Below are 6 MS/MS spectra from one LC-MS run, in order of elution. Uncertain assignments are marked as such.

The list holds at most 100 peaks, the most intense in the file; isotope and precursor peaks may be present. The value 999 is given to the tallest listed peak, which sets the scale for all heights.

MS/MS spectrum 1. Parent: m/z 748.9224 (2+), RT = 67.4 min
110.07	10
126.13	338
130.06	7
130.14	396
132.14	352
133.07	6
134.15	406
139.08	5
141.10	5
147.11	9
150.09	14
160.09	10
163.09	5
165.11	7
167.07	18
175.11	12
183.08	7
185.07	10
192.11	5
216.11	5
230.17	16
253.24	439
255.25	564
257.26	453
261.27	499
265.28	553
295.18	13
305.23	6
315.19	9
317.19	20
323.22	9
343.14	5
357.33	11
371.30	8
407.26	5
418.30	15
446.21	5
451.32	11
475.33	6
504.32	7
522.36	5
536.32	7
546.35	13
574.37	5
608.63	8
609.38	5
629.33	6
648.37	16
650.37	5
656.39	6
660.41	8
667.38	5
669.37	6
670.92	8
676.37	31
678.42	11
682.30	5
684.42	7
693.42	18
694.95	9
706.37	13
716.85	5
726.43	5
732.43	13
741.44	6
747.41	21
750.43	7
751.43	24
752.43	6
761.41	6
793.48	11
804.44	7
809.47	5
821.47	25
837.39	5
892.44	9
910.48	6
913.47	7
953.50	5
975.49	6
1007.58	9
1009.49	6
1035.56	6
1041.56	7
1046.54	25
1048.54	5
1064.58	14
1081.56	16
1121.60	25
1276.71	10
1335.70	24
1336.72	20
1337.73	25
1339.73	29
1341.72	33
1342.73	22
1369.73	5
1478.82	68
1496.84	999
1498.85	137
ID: (tmtpro)-AGGWAGGNAK(tmtpro) (0.80)
Peak assignments: 1496.84 -> parent, 134.15 -> tag reporter, 130.14 -> tag reporter, 132.14 -> tag reporter, 126.13 -> tag reporter, 676.37 -> b4, 1046.54 -> b9, 1121.60 -> y9, 821.47 -> y6, 693.42 -> y4, 648.37 -> a4, 1064.58 -> y8, 451.32 -> y1, 804.44 -> b6, 975.49 -> b8, 522.36 -> y2

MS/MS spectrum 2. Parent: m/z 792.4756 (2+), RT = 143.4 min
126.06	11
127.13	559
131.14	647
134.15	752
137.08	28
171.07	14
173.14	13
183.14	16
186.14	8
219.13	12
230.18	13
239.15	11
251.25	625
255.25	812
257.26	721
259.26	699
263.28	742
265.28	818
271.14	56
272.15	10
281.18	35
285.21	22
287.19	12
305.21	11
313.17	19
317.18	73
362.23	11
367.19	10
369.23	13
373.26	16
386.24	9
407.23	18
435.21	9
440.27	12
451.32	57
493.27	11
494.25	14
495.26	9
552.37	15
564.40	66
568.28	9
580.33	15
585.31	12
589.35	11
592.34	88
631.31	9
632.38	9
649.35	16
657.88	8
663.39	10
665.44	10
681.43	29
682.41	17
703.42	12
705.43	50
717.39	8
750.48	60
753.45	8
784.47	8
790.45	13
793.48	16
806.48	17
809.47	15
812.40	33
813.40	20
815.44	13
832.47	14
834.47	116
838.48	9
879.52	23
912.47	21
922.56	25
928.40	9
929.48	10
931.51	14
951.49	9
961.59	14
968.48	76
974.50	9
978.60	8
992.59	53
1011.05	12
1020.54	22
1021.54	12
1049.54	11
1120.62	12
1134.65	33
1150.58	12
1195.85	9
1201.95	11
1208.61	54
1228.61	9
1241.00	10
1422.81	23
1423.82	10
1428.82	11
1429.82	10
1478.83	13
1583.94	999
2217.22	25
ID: (tmtpro)-GMVLEWIK(tmtpro) (0.90)
Peak assignments: 1583.94 -> parent, 134.15 -> tag reporter, 131.14 -> tag reporter, 127.13 -> tag reporter, 834.47 -> b5, 592.34 -> b3, 564.40 -> y2, 750.48 -> y3, 451.32 -> y1, 992.59 -> y5, 705.43 -> b4, 879.52 -> y4, 1020.54 -> b6, 806.48 -> a5, 1021.54 -> b6 isotope, 440.27 -> y4++, 305.21 -> cleaved tag, 362.23 -> b1, 493.27 -> b2

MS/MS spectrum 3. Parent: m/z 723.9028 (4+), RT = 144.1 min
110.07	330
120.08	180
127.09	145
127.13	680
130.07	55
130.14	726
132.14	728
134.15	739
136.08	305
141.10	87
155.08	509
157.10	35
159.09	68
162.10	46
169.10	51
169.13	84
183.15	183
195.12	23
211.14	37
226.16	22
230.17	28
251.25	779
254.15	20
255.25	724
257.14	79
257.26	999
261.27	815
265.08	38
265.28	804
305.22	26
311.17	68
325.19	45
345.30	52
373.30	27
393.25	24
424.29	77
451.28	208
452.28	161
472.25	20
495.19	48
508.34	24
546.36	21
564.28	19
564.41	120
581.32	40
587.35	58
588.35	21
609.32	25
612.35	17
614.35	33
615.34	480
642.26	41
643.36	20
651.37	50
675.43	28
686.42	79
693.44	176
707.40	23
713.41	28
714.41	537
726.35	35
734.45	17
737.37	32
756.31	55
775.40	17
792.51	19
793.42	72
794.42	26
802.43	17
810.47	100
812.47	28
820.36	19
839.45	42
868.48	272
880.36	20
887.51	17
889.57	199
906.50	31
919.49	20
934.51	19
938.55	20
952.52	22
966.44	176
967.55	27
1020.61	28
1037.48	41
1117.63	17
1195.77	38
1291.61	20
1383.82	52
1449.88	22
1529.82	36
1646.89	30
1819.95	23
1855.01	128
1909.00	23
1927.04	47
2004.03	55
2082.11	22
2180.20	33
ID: (tmtpro)-FYVPGVAPINFHQNDPVEIK(tmtpro) (0.99)
Peak assignments: 134.15 -> tag reporter, 132.14 -> tag reporter, 130.14 -> tag reporter, 127.13 -> tag reporter, 714.41 -> b3, 615.34 -> b2, 110.07 -> imm H, 136.08 -> imm Y, 868.48 -> b5, 889.57 -> y5, 120.08 -> imm F, 693.44 -> y3, 1855.01 -> y13, 564.41 -> y2, 686.42 -> a3, 424.29 -> a1, 587.35 -> a2, 2004.03 -> b15, 495.19 -> int(HQND), 325.19 -> int(PIN), 737.37 -> int(PINFHQ), 1646.89 -> b12, 675.43 -> y3-H2O, 967.55 -> b6, 1909.00 -> y14-NH3, 2082.11 -> y16, 588.35 -> a2 isotope, 919.49 -> y13-NH3++, 254.15 -> int(VPG), 792.51 -> y4, 1117.63 -> b8-H2O

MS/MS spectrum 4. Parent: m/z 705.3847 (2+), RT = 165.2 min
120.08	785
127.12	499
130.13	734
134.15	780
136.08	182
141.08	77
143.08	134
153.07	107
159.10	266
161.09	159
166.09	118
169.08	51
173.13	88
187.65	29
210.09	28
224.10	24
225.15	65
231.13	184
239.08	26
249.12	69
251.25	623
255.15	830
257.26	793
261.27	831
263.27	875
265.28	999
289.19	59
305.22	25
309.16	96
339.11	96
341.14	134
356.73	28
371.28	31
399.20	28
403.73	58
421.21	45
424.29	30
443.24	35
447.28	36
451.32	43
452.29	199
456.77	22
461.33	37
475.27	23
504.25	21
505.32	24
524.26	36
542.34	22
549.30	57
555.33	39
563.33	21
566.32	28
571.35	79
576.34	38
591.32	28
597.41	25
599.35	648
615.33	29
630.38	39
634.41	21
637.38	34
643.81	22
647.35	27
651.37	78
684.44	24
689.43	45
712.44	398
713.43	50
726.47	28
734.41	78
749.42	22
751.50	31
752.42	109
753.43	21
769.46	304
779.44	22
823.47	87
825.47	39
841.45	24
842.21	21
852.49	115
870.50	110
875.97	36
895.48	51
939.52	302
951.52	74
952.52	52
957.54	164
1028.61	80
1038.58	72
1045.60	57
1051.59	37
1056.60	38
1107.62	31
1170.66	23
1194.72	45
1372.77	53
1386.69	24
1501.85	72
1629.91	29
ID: (tmtpro)-FFIGTSVSTF (0.99)
Peak assignments: 120.08 -> imm F, 134.15 -> tag reporter, 130.13 -> tag reporter, 599.35 -> b2, 127.12 -> tag reporter, 712.44 -> b3, 769.46 -> b4, 939.52 -> b6-H2O, 452.29 -> b1, 957.54 -> b6, 166.09 -> y1, 852.49 -> b5-H2O, 870.50 -> b5, 1028.61 -> a7, 571.35 -> a2, 1038.58 -> b7-H2O, 249.12 -> y2-H2O, 713.43 -> b3 isotope, 1056.60 -> b7, 424.29 -> a1, 684.44 -> a3

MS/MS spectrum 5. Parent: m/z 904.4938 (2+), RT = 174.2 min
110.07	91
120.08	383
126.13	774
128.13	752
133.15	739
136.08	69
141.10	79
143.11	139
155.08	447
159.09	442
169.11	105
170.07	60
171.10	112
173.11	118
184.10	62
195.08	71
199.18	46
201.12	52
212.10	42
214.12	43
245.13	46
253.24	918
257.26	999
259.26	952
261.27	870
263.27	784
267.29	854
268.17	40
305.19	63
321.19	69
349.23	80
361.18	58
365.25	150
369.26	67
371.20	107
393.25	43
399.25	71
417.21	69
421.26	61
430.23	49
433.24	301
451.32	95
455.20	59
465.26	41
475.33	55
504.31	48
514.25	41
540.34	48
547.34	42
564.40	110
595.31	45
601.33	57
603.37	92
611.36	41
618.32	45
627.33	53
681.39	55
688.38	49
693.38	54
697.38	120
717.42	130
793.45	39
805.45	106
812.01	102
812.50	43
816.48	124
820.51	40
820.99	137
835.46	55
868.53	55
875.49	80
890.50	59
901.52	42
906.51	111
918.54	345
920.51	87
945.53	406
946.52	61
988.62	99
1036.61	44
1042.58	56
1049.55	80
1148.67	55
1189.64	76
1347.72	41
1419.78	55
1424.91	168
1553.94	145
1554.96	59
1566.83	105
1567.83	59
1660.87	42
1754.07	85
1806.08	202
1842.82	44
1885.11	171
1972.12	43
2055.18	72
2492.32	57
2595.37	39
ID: (tmtpro)-AAGVNVEPFWPGLF (0.70)
Peak assignments: 126.13 -> tag reporter, 128.13 -> tag reporter, 133.15 -> tag reporter, 159.09 -> imm W, 945.53 -> b7, 120.08 -> imm F, 433.24 -> y4, 717.42 -> b5, 816.48 -> b6, 603.37 -> b4, 1189.64 -> b9, 1042.58 -> b8, 504.31 -> b3

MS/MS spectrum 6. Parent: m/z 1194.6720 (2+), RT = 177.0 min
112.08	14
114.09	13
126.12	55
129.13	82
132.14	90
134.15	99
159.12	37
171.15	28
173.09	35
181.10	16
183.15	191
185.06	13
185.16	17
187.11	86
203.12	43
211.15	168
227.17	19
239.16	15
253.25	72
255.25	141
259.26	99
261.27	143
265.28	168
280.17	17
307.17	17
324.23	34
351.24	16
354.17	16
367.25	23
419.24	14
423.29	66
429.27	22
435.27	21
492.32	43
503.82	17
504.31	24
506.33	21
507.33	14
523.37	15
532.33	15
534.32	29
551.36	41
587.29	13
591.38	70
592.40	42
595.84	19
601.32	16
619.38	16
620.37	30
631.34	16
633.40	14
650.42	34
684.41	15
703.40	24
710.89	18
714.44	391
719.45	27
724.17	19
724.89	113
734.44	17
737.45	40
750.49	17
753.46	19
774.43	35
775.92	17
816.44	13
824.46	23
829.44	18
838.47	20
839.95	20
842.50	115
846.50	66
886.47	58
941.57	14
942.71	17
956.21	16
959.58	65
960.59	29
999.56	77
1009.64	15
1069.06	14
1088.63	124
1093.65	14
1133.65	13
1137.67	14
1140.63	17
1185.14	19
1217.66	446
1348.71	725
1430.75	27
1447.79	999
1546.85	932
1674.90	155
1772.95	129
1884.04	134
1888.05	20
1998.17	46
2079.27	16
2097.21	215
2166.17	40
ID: (tmtpro)-GGISNILEEMVVQPLLVSVS (0.99)
Peak assignments: 1447.79 -> b11, 1546.85 -> b12, 1348.71 -> b10, 1217.66 -> b9, 714.44 -> y7, 2097.21 -> b17, 183.15 -> int(PL-CO), 211.15 -> int(PL), 1674.90 -> b13, 1088.63 -> b8, 842.50 -> y8, 134.15 -> tag reporter, 132.14 -> tag reporter, 187.11 -> y2-H2O, 129.13 -> tag reporter, 846.50 -> b6, 423.29 -> int(PLLV), 959.58 -> b7, 126.12 -> tag reporter, 324.23 -> int(PLL), 960.59 -> b7 isotope, 1430.75 -> b11-NH3, 504.31 -> y5, 619.38 -> b4, 532.33 -> b3, 941.57 -> y9

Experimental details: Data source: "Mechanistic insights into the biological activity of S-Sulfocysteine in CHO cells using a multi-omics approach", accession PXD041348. In terms of species, the sample is from Cricetulus griseus. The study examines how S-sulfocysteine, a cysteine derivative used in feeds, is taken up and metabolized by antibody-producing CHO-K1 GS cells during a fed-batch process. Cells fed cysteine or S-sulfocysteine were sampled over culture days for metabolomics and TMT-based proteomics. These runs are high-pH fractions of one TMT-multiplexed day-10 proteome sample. Sample conditions: run type: fraction series; strain: CHO-K1 GS; material: cells; extract: tryptic peptides, high pH reversed-phase fraction; fraction: fraction 4. The enzyme used for digestion was trypsin. Instrument of acquisition: timsTOF Pro.